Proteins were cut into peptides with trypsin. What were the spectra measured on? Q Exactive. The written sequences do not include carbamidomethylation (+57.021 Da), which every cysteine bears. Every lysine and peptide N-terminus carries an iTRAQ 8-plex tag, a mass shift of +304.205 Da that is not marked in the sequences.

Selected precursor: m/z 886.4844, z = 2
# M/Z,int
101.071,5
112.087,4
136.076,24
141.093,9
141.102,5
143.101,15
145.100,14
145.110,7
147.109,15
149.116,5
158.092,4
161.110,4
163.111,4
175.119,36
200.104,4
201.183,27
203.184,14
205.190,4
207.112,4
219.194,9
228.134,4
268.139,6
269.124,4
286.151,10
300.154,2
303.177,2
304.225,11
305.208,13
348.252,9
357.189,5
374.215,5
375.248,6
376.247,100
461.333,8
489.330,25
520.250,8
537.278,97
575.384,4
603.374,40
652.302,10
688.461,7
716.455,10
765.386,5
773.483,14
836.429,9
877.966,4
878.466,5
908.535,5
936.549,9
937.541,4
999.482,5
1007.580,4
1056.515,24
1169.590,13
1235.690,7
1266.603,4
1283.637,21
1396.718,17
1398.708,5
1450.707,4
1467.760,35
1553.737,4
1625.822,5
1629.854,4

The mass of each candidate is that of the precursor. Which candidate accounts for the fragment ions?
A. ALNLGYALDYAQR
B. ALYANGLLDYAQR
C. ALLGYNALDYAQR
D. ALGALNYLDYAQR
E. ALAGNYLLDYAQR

A, i.e. ALNLGYALDYAQR.

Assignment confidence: confident
Labelled peaks:
101.071: imm Q
112.087: imm R-NH3
136.076: imm Y
158.092: y1-NH3
175.119: y1
200.104: int AQ
228.134: int LN
286.151: y2-NH3
300.154: int ALD
303.177: y2
348.252: a1
357.189: y3-NH3
374.215: y3
376.247: b1
461.333: a2
489.330: b2
520.250: y4-NH3
537.278: y4
575.384: a3
603.374: b3
652.302: y5
688.461: a4
716.455: b4
765.386: y6
773.483: b5
836.429: y7
877.966: parent-NH3^2
878.466: parent-NH3^2 isotope
936.549: b6
999.482: y8
1007.580: b7
1056.515: y9
1169.590: y10
1235.690: b9
1266.603: y11-NH3
1283.637: y11
1396.718: y12